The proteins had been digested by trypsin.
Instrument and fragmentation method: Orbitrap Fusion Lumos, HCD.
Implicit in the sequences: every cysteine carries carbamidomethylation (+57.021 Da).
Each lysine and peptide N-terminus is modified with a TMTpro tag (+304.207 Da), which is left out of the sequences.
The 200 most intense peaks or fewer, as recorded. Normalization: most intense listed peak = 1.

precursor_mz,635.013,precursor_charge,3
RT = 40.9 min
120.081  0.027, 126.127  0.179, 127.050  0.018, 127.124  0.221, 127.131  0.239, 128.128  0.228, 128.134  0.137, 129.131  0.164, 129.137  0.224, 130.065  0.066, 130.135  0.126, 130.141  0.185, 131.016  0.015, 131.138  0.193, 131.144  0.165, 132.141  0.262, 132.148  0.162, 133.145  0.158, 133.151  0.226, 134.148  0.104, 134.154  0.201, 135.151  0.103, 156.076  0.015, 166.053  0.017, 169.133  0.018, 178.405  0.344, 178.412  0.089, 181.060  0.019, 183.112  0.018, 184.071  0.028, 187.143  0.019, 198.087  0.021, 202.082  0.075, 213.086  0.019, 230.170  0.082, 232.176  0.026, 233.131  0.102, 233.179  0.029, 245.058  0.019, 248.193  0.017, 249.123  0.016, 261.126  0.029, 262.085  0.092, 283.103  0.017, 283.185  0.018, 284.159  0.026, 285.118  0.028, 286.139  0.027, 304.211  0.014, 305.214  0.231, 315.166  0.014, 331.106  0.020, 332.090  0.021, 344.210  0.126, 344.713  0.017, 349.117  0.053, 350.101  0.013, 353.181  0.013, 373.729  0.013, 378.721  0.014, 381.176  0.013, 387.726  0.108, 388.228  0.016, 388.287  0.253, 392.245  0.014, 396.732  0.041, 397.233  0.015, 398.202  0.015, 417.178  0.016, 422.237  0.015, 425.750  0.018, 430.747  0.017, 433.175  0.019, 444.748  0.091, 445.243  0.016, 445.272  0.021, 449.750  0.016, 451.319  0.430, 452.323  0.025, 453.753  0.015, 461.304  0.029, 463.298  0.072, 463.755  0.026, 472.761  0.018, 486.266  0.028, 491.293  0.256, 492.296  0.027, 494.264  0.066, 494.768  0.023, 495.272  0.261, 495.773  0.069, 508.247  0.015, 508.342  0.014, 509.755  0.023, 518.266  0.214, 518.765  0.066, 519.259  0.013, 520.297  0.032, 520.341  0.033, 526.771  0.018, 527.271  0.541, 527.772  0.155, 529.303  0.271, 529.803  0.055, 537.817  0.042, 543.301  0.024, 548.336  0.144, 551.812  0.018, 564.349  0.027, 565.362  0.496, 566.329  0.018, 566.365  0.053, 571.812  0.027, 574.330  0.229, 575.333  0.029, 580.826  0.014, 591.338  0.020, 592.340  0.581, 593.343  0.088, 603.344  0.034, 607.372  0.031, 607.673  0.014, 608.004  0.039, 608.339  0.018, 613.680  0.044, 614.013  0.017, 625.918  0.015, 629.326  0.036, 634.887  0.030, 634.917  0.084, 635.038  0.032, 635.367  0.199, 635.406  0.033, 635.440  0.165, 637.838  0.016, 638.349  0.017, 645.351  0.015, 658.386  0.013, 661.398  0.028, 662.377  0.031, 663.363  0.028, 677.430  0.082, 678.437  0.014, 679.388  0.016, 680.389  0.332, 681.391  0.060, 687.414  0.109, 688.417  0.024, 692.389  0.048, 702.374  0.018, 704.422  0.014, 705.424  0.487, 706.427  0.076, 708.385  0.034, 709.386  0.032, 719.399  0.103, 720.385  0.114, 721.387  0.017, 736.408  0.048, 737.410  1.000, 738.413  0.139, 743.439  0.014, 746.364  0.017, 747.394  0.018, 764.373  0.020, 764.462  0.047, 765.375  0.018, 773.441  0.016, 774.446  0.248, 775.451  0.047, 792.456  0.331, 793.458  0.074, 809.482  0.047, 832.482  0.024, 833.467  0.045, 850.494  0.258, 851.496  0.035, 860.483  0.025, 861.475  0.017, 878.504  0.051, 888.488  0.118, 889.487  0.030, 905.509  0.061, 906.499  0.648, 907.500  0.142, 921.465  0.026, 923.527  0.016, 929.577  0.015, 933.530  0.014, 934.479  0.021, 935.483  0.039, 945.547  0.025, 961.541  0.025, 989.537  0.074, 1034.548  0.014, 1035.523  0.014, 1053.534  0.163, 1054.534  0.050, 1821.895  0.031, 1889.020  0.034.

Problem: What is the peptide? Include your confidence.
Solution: WTLSNM[+15.9949]LGDNK [0.99]

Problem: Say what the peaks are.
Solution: 126.127 reporter ion; 127.124 reporter ion; 127.131 reporter ion; 128.128 reporter ion; 128.134 reporter ion; 129.131 reporter ion; 129.137 reporter ion; 130.135 reporter ion; 130.141 reporter ion; 131.138 reporter ion; 131.144 reporter ion; 132.141 reporter ion; 132.148 reporter ion; 133.145 reporter ion; 133.151 reporter ion; 134.148 reporter ion; 134.154 reporter ion; 135.151 reporter ion; 184.071 internal-SN-H2O; 202.082 internal-SN; 233.131 internal-M[+15.9949]L-CO; 261.126 internal-M[+15.9949]L; 262.085 internal-NM[+15.9949]; 283.185 y2++; 286.139 internal-LGD; 305.214 tag ion; 315.166 internal-LSN; 331.106 internal-SNM[+15.9949]-H2O; 349.117 internal-SNM[+15.9949]; 425.750 y5++; 433.175 internal-M[+15.9949]LGD; 451.319 y1+; 452.323 y1+ 13C; 463.298 a1+; 491.293 b1+; 492.296 b1+ 13C; 548.336 y2-NH3+; 564.349 a2+; 565.362 y2+; 566.365 y2+ 13C; 574.330 b2-H2O+; 575.333 b2-H2O+ 13C; 592.340 b2+; 593.343 b2+ 13C; 613.680 p-CH4SO+++; 614.013 p-CH4SO+++ 13C; 662.377 y3-H2O+; 663.363 y3-NH3+; 677.430 a3+; 678.437 a3+ 13C; 680.389 y3+; 681.391 y3+ 13C; 687.414 b3-H2O+; 688.417 b3-H2O+ 13C; 705.424 b3+; 706.427 b3+ 13C; 719.399 y4-H2O+; 720.385 y4-NH3+; 721.387 y4-NH3+ 13C; 737.410 y4+; 738.413 y4+ 13C; 764.462 a4+; 774.446 b4-H2O+; 775.451 b4-H2O+ 13C; 792.456 b4+; 793.458 b4+ 13C; 832.482 y5-H2O+; 833.467 y5-NH3+; 850.494 y5+; 851.496 y5+ 13C; 878.504 a5+; 888.488 b5-H2O+; 889.487 b5-H2O+ 13C; 906.499 b5+; 907.500 b5+ 13C; 933.530 y6-CH4SO+; 989.537 b6-CH4SO+; 1035.523 b6-H2O+; 1053.534 b6+; 1054.534 b6+ 13C

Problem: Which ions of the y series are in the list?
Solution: y1, y2, y3, y4 and y5.

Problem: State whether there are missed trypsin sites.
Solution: None present.

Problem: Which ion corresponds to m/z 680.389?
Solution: Ion: y3+. m/z: 680.389. Corresponds to the last 3 residues (DNK), charge 1+.